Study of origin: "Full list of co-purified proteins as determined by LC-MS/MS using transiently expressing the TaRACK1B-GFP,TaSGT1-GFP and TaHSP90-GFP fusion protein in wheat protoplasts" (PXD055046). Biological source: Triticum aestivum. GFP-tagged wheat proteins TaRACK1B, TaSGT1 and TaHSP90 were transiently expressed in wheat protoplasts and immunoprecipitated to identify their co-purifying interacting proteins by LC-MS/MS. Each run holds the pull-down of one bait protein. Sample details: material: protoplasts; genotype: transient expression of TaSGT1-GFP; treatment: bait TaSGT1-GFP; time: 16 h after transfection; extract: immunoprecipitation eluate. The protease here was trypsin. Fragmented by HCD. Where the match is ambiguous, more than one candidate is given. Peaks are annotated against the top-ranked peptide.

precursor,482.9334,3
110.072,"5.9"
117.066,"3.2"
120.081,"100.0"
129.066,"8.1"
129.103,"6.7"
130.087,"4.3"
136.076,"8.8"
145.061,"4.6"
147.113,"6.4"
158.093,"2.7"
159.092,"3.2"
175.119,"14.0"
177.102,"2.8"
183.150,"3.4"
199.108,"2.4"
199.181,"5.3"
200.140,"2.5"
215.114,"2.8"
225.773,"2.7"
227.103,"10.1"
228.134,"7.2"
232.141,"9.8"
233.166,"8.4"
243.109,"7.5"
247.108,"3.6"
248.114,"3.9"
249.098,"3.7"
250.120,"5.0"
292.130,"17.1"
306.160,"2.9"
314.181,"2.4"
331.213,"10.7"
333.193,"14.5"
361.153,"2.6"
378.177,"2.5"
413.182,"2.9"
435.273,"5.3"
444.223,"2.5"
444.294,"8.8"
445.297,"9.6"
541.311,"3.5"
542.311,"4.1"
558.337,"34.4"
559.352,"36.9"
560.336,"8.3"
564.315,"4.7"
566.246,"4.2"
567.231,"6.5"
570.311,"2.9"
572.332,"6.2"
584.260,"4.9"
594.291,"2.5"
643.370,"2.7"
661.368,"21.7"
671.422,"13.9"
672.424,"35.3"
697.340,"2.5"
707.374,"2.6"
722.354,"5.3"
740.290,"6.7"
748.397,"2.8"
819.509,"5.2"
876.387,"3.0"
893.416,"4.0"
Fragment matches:
y1 175.119
y4 572.332
y5 643.370
b7 707.374
y1-NH3 158.093
a2 183.150
int PLDPGN 594.291
Imm-H 110.072
Imm-F 120.081
Top candidate: LPLDPGNPAFLHR, 90%
Formula: C67H103N19O17; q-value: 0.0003; Precursor neutral mass: 1445.778 Da
Looks chimeric with: SGFINLVGR/2 at m/z 481.77, with b2 145.061, y2 232.141, b3 292.130, y4 444.294, y5 558.337, y6 671.422